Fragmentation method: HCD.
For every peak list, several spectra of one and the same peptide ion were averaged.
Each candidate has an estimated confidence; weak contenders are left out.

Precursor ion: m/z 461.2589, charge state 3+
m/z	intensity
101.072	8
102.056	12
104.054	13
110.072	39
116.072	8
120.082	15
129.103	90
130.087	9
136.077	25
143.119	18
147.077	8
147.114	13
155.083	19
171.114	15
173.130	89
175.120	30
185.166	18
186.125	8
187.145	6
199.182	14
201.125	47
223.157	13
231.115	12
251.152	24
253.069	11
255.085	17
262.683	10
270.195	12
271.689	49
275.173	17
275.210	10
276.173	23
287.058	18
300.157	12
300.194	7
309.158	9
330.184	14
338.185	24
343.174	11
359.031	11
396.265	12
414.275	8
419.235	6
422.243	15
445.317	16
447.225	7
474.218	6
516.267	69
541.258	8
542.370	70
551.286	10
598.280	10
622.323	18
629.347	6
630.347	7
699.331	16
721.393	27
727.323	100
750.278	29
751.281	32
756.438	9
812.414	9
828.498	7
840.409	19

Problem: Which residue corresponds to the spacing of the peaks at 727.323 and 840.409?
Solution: Taking the difference yields 113.086, in agreement with leucine or isoleucine (L/I), residue mass 113.084.

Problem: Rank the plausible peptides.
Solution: {"E(-18.01)AAMRGEIPGLKK": 0.99}

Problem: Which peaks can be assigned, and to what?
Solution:
immonium E: 102.056
immonium M: 104.054
y1-H2O: 129.103
y1-NH3: 130.087
y1: 147.114
a2: 155.083
y5(2+): 271.689
y2: 275.210
int. GEI: 300.157
int. RGE: 343.174
int. PGLK: 396.265
y4: 445.317
int. MRGE: 474.218
b5: 541.258
y5: 542.370
b6: 598.280
a7: 699.331
b7: 727.323
a8: 812.414
b8: 840.409

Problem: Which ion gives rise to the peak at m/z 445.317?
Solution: Peak m/z 445.317 -> y4: the last 4 residues (GLKK), charge 1+.

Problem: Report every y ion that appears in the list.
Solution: y1, y2, y4 and y5.